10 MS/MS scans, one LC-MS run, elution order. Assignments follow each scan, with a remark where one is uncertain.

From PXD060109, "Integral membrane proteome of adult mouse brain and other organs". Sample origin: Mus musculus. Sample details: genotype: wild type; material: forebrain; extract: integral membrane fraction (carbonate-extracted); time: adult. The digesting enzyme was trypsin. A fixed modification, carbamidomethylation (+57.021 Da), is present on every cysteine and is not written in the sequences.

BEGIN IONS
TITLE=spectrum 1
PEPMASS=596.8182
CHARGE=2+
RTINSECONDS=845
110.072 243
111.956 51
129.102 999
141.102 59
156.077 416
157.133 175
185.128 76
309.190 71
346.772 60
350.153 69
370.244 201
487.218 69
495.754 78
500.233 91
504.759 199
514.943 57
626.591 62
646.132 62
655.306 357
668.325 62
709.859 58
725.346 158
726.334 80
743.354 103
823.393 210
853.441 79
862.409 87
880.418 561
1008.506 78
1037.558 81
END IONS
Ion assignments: 110.07 imm(H), 156.08 y1, 157.13 a2, 185.13 b2, 309.19 b7-H2O²⁺, 350.15 y3, 370.24 b4, 487.22 y4, 500.23 internal PAHGH, 504.76 y10²⁺, 655.31 y6, 726.33 y7, 823.39 y8, 880.42 y9, 1008.51 y10, 1037.56 b11
Top candidate: ALKGPAPAHGHH
How sure: 99%
Alternatives: none close
Calculated monoisotopic mass: 1191.6261 Da
Precursor mass error: -3.6 ppm

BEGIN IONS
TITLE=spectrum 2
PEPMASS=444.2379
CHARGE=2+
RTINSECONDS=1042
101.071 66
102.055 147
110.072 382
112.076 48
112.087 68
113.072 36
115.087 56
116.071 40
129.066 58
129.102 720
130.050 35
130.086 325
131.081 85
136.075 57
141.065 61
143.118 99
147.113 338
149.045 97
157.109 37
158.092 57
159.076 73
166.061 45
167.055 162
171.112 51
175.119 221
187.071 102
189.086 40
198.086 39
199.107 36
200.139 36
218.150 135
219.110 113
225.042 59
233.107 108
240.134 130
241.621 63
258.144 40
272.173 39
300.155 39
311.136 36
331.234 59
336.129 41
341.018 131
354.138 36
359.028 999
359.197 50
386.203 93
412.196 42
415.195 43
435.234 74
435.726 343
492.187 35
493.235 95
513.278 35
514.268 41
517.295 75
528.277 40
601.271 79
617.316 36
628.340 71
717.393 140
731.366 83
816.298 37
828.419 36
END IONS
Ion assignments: 101.07 imm(Q), 102.06 imm(E), 112.09 imm(R-NH3), 157.11 y1-H2O, 158.09 y1-NH3, 175.12 y1, 415.20 b3, 435.23 precursor-H2O²⁺, 435.73 precursor-NH3²⁺, 528.28 b4, 731.37 y6
Top candidate: REELQGR
How sure: 90%
Alternatives: none close
Calculated monoisotopic mass: 886.4621 Da
Precursor mass error: -0.9 ppm

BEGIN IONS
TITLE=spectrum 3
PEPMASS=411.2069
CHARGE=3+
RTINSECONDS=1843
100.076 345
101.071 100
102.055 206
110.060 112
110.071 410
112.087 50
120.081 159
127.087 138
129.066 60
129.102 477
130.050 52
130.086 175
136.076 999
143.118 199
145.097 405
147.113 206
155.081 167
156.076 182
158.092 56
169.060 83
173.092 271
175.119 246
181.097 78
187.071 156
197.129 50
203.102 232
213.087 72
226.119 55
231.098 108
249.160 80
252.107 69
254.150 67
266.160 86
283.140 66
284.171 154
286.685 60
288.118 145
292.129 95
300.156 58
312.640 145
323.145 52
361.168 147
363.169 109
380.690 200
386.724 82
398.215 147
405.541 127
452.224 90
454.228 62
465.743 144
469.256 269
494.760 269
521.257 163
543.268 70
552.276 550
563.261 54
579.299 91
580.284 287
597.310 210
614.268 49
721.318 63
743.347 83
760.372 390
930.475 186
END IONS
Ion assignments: 101.07 imm(Q), 102.06 imm(E), 110.07 imm(H), 129.10 y1-H2O, 130.09 y1-NH3, 136.08 imm(Y), 145.10 a2, 147.11 y1, 155.08 b2-H2O, 169.06 internal EG-H2O, 173.09 b2, 187.07 internal EG, 203.10 internal TE-CO, 213.09 internal TE-H2O, 231.10 internal TE, 252.11 internal NH, 266.16 y2-H2O, 284.17 y2, 288.12 internal TEG, 292.13 internal YQ, 300.16 internal EGL, 323.15 internal ANH, 380.69 y6²⁺, 398.22 y3, 452.22 y4-NH3, 454.23 b5-H2O, 465.74 y8²⁺, 469.26 y4, 521.26 y9-H2O²⁺, 580.28 y5-NH3, 597.31 y5, 743.35 y6-NH3, 760.37 y6, 930.48 y8
Top candidate: ATEGLYQANHK
How sure: 99%
Alternatives: none close
Calculated monoisotopic mass: 1230.5993 Da
Precursor mass error: -0.3 ppm

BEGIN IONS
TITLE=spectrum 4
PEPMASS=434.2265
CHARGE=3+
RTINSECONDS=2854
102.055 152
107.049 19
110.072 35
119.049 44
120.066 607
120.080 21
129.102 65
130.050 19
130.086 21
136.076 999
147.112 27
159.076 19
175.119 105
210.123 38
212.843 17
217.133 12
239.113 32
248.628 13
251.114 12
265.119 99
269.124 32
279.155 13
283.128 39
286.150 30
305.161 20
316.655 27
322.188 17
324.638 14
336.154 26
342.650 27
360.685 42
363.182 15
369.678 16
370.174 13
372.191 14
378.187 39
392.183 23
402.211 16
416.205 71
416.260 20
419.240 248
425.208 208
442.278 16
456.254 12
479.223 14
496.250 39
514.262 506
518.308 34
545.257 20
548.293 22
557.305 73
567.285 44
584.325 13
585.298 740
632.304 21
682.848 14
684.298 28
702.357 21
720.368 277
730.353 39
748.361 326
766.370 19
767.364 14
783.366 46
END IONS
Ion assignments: 110.07 imm(H), 120.08 imm(F), 175.12 y1, 210.12 y3²⁺, 239.11 b2, 305.16 y2-NH3, 322.19 y2, 342.65 b6²⁺, 392.18 b7²⁺, 402.21 y3-NH3, 419.24 y3, 518.31 y4, 684.30 b6, 783.37 b7
Top candidate: THKDSDVVPFR
How sure: 90%
Alternatives: none close
Calculated monoisotopic mass: 1299.6571 Da
Precursor mass error: +0.4 ppm

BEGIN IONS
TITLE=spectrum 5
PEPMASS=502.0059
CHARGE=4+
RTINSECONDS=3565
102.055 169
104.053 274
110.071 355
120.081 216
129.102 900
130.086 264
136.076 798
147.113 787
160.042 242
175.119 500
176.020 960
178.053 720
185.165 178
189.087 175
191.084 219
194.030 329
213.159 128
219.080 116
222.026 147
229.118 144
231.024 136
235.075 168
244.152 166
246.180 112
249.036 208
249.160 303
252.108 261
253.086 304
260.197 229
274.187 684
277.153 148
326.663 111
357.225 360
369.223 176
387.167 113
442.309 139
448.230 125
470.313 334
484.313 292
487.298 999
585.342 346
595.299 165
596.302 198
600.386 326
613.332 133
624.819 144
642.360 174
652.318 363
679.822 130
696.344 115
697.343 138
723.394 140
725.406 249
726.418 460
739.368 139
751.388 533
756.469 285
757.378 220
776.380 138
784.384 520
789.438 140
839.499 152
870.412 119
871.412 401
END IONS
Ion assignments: 102.06 imm(E), 104.05 imm(M), 120.08 b2-NH3²⁺, 175.12 y1, 244.15 y4²⁺, 357.23 b3, 470.31 b4, 487.30 y4, 585.34 b5, 600.39 y5, 624.82 y11²⁺, 642.36 b6, 739.37 b7-H2O, 756.47 y7, 757.38 b7
Top candidate: RVTLDGDSEEM[+15.9949]GVIPSKR
How sure: 99%
Alternatives: none close
Calculated monoisotopic mass: 2003.9946 Da
Precursor mass error: -0.1 ppm

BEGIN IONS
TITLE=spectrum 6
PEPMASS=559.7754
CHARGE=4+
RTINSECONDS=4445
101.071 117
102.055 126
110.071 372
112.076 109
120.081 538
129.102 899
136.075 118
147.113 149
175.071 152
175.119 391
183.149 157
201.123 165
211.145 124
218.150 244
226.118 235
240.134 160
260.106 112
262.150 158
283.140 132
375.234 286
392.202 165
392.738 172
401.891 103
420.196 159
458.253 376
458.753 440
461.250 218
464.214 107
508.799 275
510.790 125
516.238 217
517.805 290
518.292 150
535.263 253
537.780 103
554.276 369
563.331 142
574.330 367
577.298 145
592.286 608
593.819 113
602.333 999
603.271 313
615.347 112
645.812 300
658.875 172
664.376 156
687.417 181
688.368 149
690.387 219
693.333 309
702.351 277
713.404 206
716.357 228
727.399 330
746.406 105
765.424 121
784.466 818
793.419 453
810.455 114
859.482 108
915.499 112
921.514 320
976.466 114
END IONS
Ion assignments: 101.07 imm(Q), 102.06 imm(E), 110.07 imm(H), 120.08 imm(F), 136.08 imm(Y), 175.12 y1, 201.12 a2, 262.15 y2, 375.23 y3, 535.26 y4, 592.29 y5, 693.33 y6, 976.47 y9-H2O
Top candidate: IDQEIHKYNTPGFTGCLSR
How sure: 90%
Alternatives: none close
Calculated monoisotopic mass: 2235.0743 Da
Precursor mass error: -0.8 ppm

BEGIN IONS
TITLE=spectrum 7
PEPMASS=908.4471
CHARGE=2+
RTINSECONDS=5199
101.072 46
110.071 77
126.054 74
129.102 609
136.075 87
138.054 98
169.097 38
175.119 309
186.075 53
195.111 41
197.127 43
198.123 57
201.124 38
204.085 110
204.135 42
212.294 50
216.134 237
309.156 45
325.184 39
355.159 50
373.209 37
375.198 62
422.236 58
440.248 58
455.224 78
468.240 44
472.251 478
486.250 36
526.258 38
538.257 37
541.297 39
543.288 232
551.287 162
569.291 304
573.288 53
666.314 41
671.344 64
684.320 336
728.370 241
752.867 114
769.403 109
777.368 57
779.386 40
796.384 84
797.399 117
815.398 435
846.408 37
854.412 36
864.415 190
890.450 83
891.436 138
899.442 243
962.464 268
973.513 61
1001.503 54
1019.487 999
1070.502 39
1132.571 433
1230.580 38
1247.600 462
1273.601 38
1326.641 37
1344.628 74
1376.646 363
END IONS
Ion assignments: 101.07 imm(Q), 169.10 internal AP, 175.12 y1, 197.13 a2, 198.12 internal SK-H2O, 201.12 internal LS, 216.13 internal SK, 375.20 y3, 422.24 b4-H2O, 440.25 b4, 455.22 y4-NH3, 472.25 y4, 486.25 internal KEDL, 526.26 y5-NH3, 541.30 a5, 543.29 y5, 551.29 b5-H2O, 569.29 b5, 666.31 b6-H2O, 671.34 y6, 684.32 b6, 728.37 y7, 752.87 y14²⁺, 769.40 a7, 779.39 b7-H2O, 796.38 y15²⁺, 797.40 b7, 815.40 y8, 854.41 b8, 899.44 precursor-H2O²⁺, 962.46 y9, 1001.50 b9, 1019.49 y10, 1070.50 b10-H2O, 1132.57 y11, 1230.58 y12-NH3, 1247.60 y12, 1273.60 b12, 1326.64 b13-H2O, 1344.63 b13, 1376.65 y13
Top candidate: [-17.0265]-QLSKEDLGFSGQAPAER
How sure: 99%
Alternatives: none close
Calculated monoisotopic mass: 1814.8799 Da
Precursor mass error: -0.1 ppm

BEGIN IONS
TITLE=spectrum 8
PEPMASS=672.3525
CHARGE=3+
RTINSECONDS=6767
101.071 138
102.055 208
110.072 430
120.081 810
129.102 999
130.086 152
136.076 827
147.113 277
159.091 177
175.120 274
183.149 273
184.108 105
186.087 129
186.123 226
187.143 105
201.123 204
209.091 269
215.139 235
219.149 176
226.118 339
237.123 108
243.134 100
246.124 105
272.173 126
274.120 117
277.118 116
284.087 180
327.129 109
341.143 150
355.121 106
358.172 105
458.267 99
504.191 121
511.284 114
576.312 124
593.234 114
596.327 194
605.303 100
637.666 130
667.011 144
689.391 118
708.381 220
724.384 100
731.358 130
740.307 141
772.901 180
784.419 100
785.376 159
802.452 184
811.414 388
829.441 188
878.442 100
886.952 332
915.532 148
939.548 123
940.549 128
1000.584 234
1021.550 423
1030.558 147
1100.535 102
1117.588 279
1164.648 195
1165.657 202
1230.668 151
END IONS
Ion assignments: 101.07 imm(Q), 102.06 imm(E), 129.10 y1-H2O, 130.09 y1-NH3, 147.11 y1, 226.12 b2-NH3, 341.14 b3-NH3, 358.17 b3, 458.27 y7²⁺, 708.38 y12²⁺, 772.90 y13²⁺, 784.42 y6-H2O, 785.38 b7, 802.45 y6, 829.44 y14²⁺, 878.44 y15-NH3²⁺, 886.95 y15²⁺, 915.53 y7, 1030.56 y8, 1100.54 b10, 1117.59 y9, 1230.67 y10
Top candidate: NKDLEGQLSDLEQRLEK
How sure: 99%
Alternatives: none close
Calculated monoisotopic mass: 2014.0331 Da
Precursor mass error: +1.3 ppm
Apparently also in the isolation window: EM[+15.9949]SWIADTYASTIGHYDINAHACVTGKPISQGGIHGR (6+, m/z 672.49): 175.12 y1, 596.33 y6, 724.38 y7, 811.41 y8, 1021.55 y10

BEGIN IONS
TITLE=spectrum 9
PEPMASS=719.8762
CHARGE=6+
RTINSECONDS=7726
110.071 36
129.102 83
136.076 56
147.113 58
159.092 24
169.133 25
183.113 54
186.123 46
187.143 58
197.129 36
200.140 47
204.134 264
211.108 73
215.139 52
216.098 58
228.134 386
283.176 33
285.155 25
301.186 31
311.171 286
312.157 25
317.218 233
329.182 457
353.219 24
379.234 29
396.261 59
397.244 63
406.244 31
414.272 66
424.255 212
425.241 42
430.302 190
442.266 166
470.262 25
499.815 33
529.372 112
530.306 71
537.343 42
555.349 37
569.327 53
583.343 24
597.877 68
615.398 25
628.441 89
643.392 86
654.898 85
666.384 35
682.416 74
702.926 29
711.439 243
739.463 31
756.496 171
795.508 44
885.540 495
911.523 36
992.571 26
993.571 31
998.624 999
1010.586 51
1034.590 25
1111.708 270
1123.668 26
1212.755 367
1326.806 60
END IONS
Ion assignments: 110.07 imm(H), 129.10 y1-H2O, 136.08 imm(Y), 147.11 y1, 159.09 imm(W), 200.14 y2-H2O, 530.31 b4, 615.40 a5, 643.39 b5, 739.46 b6-NH3, 1034.59 y9
Top candidate: YRPLILDQWQHVELSDGTAHTITDAYAGKEYIIQVAAK
How sure: 60%
Alternatives: none close
Apparently also in the isolation window: INTILEQVVILGK (2+, m/z 720.45): 204.13 y2, 228.13 b2, 317.22 y3, 329.18 b3, 430.30 y4, 442.27 b4, 529.37 y5, 555.35 b5, 628.44 y6, 756.50 y7, 885.54 y8, 911.52 b8, 998.62 y9, 1010.59 b9, 1111.71 y10, 1123.67 b10, 1212.76 y11, 1326.81 y12

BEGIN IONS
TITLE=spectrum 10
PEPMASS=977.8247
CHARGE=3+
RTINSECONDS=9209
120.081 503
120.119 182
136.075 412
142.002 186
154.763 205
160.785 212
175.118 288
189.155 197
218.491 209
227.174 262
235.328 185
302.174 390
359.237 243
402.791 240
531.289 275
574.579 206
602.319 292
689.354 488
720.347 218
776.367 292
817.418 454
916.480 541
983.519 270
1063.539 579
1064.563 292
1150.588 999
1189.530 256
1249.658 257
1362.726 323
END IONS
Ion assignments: 120.08 imm(F), 136.08 imm(Y), 175.12 y1, 359.24 y3, 531.29 y5, 602.32 y6, 689.35 y7, 720.35 b7, 817.42 y8, 916.48 y9, 1063.54 y10, 1150.59 y11, 1249.66 y12, 1362.73 y13
Top candidate: YGSVEALSATMGVMTALVSFVQSAGDAIR
How sure: 90%
Alternatives: none close
Calculated monoisotopic mass: 2930.4518 Da
Precursor mass error: +0.2 ppm